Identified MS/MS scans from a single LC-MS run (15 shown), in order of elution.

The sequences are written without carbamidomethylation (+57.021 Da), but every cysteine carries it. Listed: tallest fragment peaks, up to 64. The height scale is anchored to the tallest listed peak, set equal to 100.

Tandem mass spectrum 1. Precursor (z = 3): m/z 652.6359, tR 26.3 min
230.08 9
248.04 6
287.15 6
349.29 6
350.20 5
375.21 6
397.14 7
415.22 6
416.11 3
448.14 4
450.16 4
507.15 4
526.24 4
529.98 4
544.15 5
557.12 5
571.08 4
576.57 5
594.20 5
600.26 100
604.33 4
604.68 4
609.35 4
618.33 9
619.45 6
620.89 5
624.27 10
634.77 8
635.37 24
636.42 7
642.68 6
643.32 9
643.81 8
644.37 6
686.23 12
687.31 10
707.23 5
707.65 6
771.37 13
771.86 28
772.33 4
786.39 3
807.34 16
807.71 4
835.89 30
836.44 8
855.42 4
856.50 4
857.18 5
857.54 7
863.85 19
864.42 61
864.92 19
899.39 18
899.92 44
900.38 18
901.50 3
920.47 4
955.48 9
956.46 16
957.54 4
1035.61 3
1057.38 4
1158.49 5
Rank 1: SAAGGAEQSTAATGAADSAHPK
How sure: 90%
Interpreted peaks: 230.08 b3, 287.15 b4, 397.14 b6-H2O, 415.22 b6, 526.24 b7-H2O, 544.15 b7, 600.26 y20 3+, 771.86 y16 2+, 807.34 y17 2+, 835.89 y18 2+, 836.44 y9-NH3, 863.85 y19 2+, 899.92 y20 2+

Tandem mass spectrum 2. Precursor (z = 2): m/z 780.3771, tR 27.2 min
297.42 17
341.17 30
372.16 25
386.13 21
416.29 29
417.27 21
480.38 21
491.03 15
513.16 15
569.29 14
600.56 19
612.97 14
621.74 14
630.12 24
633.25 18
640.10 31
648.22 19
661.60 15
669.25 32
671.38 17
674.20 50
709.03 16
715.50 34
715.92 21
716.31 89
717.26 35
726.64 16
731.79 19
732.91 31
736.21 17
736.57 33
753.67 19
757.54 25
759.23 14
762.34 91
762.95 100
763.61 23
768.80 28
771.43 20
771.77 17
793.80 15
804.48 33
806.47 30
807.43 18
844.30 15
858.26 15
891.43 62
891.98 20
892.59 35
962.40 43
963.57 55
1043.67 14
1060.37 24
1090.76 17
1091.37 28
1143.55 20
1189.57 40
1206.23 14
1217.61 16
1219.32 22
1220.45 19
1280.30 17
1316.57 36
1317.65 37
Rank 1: VLQEQASSSEEQPK
How sure: 99%
Interpreted peaks: 341.17 b3, 372.16 y3, 669.25 b6, 674.20 y12 2+, 771.43 precursor-H2O 2+, 804.48 y7, 891.43 y8, 962.40 y9, 1316.57 b12, 1317.65 b12 iso1

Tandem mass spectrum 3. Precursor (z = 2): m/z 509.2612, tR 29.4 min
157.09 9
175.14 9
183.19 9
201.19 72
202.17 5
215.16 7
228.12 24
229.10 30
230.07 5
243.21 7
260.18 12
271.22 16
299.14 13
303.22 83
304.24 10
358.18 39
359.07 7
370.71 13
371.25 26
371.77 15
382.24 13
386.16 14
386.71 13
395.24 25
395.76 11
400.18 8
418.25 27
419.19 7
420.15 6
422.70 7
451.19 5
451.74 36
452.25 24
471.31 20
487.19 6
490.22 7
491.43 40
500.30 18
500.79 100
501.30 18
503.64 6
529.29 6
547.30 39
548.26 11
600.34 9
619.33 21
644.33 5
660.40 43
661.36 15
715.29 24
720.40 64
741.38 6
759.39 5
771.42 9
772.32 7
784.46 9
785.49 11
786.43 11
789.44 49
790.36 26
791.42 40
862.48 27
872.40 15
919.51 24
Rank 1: DIELEDRK
How sure: 99%
Interpreted peaks: 201.19 a2, 229.10 b2, 303.22 y2, 358.18 b3, 359.07 b3 iso1, 395.24 y6 2+, 418.25 y3, 419.19 y3 iso1, 451.74 y7 2+, 471.31 b4, 500.30 precursor-H2O 2+, 529.29 y4-H2O, 547.30 y4, 548.26 y4 iso1, 600.34 b5, 660.40 y5, 661.36 y5 iso1, 715.29 b6, 771.42 y6-H2O, 789.44 y6, 790.36 y6 iso1

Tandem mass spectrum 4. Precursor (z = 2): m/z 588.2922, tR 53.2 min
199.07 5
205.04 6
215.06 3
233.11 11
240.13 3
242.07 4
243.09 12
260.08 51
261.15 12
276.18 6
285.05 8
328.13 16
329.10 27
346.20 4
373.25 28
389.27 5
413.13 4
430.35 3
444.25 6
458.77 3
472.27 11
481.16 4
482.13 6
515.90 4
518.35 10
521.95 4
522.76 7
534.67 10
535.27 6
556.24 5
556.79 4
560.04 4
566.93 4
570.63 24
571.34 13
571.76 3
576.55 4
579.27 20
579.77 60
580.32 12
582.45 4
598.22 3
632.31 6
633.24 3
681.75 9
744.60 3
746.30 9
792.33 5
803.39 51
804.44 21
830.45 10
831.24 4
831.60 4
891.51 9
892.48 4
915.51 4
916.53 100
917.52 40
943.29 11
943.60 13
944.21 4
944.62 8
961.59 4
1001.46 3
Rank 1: MQLGNNELTR
How sure: 99%
Interpreted peaks: 242.07 b2-H2O, 243.09 b2-NH3, 260.08 b2, 276.18 y2, 373.25 b3, 389.27 y3, 413.13 b4-NH3, 430.35 b4, 458.77 y8 2+, 518.35 y4, 522.76 y9 2+, 579.77 precursor-H2O 2+, 632.31 y5, 633.24 y5 iso1, 746.30 y6, 803.39 y7, 804.44 y7 iso1, 916.53 y8, 917.52 y8 iso1, 1001.46 b9

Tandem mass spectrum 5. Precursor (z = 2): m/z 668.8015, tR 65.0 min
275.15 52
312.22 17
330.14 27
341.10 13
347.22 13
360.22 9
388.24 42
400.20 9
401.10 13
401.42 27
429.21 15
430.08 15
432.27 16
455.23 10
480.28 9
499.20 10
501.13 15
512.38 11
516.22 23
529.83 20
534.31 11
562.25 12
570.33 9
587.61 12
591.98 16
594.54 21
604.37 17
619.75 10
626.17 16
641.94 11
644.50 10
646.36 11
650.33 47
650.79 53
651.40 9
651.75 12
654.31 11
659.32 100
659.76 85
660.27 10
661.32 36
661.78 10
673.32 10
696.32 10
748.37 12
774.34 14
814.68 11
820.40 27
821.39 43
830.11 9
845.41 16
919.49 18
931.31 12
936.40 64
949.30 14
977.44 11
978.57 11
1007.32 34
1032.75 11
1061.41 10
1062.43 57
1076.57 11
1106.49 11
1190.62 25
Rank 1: (+42.01)-SSIADCGSEIGAK
How sure: 99%
Interpreted peaks: 275.15 y3, 312.22 b3-H2O, 330.14 b3, 388.24 y4, 401.10 b4, 516.22 b5, 604.37 y6, 659.32 precursor-H2O 2+, 661.32 y7, 820.40 b8, 821.39 y8, 931.31 b9-H2O, 936.40 y9, 949.30 b9, 1007.32 y10, 1062.43 b10, 1190.62 b12 or y12-NH3

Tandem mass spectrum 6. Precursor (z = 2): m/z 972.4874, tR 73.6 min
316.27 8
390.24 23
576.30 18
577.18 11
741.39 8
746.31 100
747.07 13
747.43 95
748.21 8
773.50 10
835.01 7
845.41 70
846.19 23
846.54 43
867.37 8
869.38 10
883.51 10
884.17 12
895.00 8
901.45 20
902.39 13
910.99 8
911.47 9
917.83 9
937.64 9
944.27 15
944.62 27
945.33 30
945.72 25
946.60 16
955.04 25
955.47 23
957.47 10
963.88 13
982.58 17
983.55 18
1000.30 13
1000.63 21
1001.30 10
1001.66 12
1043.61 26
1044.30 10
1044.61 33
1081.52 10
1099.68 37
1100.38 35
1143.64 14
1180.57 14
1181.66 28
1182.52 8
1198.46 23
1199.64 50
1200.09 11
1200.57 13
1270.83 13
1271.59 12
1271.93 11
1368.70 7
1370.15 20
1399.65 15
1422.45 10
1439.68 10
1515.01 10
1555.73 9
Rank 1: SGSAQDQQVVVVGLADGGTR
How sure: 90%
Interpreted peaks: 316.27 y3-NH3, 390.24 y4, 576.30 y6, 746.31 y8, 845.41 y9, 883.51 b9-H2O, 901.45 b9, 902.39 b9 iso1, 944.62 y10, 982.58 b10-H2O, 983.55 b10-NH3, 1000.63 b10, 1043.61 y11, 1081.52 b11-H2O, 1099.68 b11, 1180.57 b12-H2O, 1181.66 b12-NH3, 1182.52 b12-NH3 iso1, 1198.46 b12, 1270.83 y13, 1368.70 b14, 1439.68 b15

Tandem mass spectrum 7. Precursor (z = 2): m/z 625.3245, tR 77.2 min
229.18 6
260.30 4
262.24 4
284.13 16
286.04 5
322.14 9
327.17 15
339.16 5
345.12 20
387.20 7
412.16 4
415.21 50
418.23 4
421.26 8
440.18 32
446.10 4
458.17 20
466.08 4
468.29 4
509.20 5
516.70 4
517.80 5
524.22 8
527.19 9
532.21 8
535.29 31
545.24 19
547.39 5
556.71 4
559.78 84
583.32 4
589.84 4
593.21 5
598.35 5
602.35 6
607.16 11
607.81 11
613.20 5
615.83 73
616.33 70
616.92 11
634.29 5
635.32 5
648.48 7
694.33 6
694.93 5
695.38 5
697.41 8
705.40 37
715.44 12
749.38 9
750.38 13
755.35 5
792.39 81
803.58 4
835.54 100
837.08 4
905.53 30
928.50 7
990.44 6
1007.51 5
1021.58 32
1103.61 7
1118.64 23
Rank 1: MPGEPTLTYIK
How sure: 99%
Interpreted peaks: 229.18 b2, 260.30 y2, 286.04 b3, 387.20 a4, 415.21 b4, 418.23 y7 2+, 524.22 y4, 559.78 y10 2+, 613.20 b6, 615.83 precursor-H2O 2+, 835.54 y7, 990.44 b9, 1021.58 y9, 1103.61 b10, 1118.64 y10

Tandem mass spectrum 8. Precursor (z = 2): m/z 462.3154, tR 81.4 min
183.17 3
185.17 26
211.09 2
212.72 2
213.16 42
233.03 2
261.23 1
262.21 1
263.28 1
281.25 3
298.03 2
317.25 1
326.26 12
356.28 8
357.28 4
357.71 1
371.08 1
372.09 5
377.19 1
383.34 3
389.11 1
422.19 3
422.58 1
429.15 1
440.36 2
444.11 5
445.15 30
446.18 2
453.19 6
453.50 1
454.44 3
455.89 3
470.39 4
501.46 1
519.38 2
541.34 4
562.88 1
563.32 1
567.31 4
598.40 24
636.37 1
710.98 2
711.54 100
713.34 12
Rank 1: VIIGALPLK
How sure: 99%
Interpreted peaks: 185.17 a2, 213.16 b2, 326.26 b3, 356.28 y7 2+, 357.28 y3, 383.34 b4, 454.44 b5, 470.39 y4, 541.34 y5, 567.31 b6, 598.40 y6, 711.54 y7

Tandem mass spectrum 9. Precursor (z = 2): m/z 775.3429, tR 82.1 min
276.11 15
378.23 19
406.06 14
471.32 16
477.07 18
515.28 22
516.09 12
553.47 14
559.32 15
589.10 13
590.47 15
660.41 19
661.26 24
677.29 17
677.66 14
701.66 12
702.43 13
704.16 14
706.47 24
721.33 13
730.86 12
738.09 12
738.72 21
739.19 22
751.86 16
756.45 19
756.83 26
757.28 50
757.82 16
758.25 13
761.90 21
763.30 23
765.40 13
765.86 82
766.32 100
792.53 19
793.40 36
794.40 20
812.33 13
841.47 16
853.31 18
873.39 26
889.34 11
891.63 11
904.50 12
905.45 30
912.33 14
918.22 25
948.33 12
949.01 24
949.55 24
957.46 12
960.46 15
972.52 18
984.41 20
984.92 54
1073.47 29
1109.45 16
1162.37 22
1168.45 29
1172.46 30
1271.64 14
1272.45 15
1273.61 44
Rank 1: VLDM(+15.99)SDPDALVCAQ
How sure: 90%
Interpreted peaks: 378.23 y3, 477.07 y4, 590.47 y5, 661.26 y6, 677.29 b6, 766.32 precursor-H2O 2+, 873.39 y8, 889.34 b8, 960.46 b9, 1073.47 b10, 1172.46 b11

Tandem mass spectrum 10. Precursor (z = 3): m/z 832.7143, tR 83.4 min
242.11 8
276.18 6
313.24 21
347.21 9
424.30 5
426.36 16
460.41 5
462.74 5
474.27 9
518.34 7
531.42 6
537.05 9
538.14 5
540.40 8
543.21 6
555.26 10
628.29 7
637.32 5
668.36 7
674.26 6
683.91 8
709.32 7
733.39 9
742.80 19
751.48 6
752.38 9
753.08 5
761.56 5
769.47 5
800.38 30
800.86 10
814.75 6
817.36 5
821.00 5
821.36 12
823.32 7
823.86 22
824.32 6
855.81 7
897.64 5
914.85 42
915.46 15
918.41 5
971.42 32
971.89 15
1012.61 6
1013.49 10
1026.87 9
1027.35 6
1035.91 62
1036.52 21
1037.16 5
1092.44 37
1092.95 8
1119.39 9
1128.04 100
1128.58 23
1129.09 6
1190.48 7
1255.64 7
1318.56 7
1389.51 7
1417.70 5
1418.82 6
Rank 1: LQAIELTQDGGDSLMGDDGHNGPR
How sure: 99%
Interpreted peaks: 242.11 b2, 313.24 b3, 426.36 b4, 462.74 y9 2+, 555.26 b5, 628.29 y12 2+, 637.32 y6, 668.36 b6, 742.80 y15 2+, 751.48 b7-H2O, 752.38 y7, 769.47 b7, 800.38 y16 2+, 897.64 b8, 914.85 y18 2+, 971.42 y19 2+, 1012.61 b9, 1035.91 y20 2+, 1092.44 y21 2+, 1119.39 y22-H2O 2+ or y22-NH3 2+, 1128.04 y22 2+, 1255.64 y12

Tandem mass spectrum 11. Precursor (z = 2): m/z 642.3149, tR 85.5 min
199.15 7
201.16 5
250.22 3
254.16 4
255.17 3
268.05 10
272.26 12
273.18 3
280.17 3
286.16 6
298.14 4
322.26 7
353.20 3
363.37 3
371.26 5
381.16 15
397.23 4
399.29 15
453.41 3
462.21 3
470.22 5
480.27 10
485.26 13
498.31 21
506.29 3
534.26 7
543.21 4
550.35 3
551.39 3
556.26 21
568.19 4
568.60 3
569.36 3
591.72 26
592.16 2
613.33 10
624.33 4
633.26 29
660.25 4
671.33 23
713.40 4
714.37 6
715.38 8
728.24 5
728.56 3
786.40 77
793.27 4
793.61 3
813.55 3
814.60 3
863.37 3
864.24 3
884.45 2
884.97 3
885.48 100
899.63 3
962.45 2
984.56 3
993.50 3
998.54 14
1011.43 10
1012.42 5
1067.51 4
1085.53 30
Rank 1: TPSLVDDAYFR
How sure: 99%
Interpreted peaks: 199.15 b2, 268.05 b3-H2O, 286.16 b3, 322.26 y2, 371.26 a4, 381.16 b4-H2O, 399.29 b4, 480.27 b5-H2O, 485.26 y3, 498.31 b5, 556.26 y4, 591.72 y10 2+, 613.33 b6, 633.26 precursor-H2O 2+, 671.33 y5, 786.40 y6, 885.48 y7, 962.45 b9, 998.54 y8, 1067.51 y9-H2O, 1085.53 y9

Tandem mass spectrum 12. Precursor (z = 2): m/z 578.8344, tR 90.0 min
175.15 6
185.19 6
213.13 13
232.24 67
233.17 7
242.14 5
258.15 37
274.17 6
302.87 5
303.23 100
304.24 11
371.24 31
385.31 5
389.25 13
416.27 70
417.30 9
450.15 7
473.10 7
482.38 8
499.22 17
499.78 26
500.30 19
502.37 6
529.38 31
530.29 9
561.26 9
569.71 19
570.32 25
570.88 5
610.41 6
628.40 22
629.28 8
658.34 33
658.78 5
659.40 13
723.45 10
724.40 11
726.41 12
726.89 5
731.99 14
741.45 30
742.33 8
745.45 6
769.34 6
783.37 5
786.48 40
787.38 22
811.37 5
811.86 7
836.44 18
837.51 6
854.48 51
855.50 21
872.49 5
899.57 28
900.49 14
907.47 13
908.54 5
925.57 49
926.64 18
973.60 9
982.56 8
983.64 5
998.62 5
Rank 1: SAVLQELIAGR
How sure: 99%
Interpreted peaks: 175.15 y1, 232.24 y2, 258.15 b3, 303.23 y3, 371.24 b4, 416.27 y4, 417.30 y4 iso1, 482.38 b5-NH3, 499.22 b5, 499.78 y9 2+, 529.38 y5, 530.29 y5 iso1, 569.71 precursor-H2O 2+, 610.41 b6-H2O, 628.40 b6, 629.28 b6 iso1, 658.34 y6, 723.45 b7-H2O, 724.40 b7-NH3, 741.45 b7, 742.33 b7 iso1, 786.48 y7, 787.38 y7 iso1, 836.44 b8-H2O, 854.48 b8, 855.50 b8 iso1, 899.57 y8, 900.49 y8 iso1, 907.47 b9-H2O, 925.57 b9, 926.64 b9 iso1, 982.56 b10, 983.64 b10 iso1, 998.62 y9

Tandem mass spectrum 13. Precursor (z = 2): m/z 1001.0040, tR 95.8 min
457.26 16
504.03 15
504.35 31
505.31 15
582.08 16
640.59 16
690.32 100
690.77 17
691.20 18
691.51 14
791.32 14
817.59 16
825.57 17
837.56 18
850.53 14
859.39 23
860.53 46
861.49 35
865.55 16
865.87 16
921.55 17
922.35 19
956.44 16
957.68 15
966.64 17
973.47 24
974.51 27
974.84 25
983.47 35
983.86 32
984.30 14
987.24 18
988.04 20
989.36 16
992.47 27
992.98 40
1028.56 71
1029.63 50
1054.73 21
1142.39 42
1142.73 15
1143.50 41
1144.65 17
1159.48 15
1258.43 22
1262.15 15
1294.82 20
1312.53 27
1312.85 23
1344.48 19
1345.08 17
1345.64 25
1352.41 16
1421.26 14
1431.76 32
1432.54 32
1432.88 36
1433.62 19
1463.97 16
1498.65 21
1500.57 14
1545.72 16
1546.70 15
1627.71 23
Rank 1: INTQLSSDNPAGLWEVTR
How sure: 90%
Interpreted peaks: 457.26 b4, 504.35 y4, 690.32 y5, 859.39 b8, 860.53 y7, 956.44 b9-NH3, 973.47 b9, 992.98 precursor-NH3 2+, 1028.56 y9, 1029.63 y9 iso1, 1142.39 y10, 1344.48 y12, 1431.76 y13

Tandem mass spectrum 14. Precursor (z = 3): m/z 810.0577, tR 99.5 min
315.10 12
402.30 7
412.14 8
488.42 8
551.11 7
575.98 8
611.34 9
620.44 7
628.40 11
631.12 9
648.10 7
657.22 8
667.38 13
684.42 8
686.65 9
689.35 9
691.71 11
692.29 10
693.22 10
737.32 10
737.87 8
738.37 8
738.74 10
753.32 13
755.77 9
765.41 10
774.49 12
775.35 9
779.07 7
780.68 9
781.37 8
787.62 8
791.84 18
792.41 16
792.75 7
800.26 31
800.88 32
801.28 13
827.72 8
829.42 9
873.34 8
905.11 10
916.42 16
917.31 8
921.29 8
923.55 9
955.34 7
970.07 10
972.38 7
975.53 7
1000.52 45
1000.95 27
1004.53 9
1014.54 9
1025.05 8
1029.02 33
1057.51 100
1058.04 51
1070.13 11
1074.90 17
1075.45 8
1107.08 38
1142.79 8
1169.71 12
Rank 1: TNVGGPASSFGIWHELM(+15.99)PEVQR
How sure: 99%
Interpreted peaks: 315.10 b3, 402.30 y3, 412.14 b5-NH3, 488.42 b11 2+, 611.34 y5-NH3 or y15 3+, 628.40 y5, 667.38 b8-NH3 or y17 3+, 684.42 b8, 686.65 y18 3+, 753.32 b9-H2O, 755.77 y12 2+, 827.72 b16 2+, 829.42 y13 2+, 873.34 y14 2+, 916.42 y15 2+, 975.53 b11, 1000.52 y17 2+, 1029.02 y18 2+, 1057.51 y19 2+, 1107.08 y20 2+

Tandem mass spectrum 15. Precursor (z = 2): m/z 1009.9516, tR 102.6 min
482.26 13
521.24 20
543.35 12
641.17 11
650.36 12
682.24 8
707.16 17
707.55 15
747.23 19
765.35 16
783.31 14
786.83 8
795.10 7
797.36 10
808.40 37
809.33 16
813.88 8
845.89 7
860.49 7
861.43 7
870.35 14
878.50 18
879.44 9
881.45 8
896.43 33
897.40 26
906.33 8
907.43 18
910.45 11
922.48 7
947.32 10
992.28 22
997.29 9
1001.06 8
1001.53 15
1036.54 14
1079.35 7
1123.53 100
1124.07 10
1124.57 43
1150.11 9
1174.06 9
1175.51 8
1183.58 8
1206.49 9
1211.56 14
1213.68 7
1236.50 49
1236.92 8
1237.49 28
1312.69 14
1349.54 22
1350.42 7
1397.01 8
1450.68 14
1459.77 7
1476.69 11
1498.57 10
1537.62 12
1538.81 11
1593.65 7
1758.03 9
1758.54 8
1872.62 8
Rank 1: TCGYSTLISEVTGECVDK
How sure: 99%
Interpreted peaks: 482.26 b4, 521.24 y4, 650.36 y5, 765.35 b7-H2O, 783.31 b7, 808.40 y7, 809.33 y7 iso1, 878.50 b8-H2O, 879.44 b8-H2O iso1, 896.43 b8, 907.43 y8, 1001.06 precursor-H2O 2+, 1036.54 y9, 1123.53 y10, 1183.58 a11, 1211.56 b11, 1236.50 y11, 1312.69 b12, 1349.54 y12, 1350.42 y12 iso1, 1450.68 y13, 1498.57 b14, 1537.62 y14, 1538.81 y14 iso1

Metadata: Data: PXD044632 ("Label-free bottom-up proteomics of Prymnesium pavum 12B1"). The material is from Prymnesium parvum. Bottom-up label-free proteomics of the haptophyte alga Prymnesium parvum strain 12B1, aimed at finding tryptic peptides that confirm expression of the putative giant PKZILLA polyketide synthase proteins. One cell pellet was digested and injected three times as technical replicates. Experimental condition: strain: 12B1; material: lyophilized cell pellet; extract: tryptic peptides (urea/SDS lysate). Proteolysis: trypsin. Measured on Orbitrap Fusion (CID). The fragment scans are low resolution (about ±0.5 m/z).